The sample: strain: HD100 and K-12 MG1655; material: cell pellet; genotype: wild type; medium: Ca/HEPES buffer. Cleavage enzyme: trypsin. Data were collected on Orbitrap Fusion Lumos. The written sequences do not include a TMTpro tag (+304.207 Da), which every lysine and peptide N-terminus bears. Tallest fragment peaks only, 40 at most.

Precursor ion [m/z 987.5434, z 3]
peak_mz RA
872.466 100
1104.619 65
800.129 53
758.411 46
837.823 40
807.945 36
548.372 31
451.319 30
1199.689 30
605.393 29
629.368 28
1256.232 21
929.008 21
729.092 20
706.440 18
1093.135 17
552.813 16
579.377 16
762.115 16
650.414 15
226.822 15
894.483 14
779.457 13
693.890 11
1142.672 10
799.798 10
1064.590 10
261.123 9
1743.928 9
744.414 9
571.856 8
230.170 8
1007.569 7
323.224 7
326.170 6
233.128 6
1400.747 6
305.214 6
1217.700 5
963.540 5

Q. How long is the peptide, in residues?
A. It has 17 residues.

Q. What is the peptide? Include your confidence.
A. EKYIDEEVEIPLDEAQK, probability 0.99

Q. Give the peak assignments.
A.
305.21  whole tag
326.17  internal PLD
451.32  y1
552.81  y7++
571.86  b4++
579.38  y2
629.37  b5++
650.41  y3
693.89  b6++
758.41  b7++
779.46  y4
807.95  b8++
872.47  b9++
894.48  y5
929.01  b10++
1007.57  y6
1104.62  y7
1199.69  y8-H2O
1217.70  y8
1743.93  b9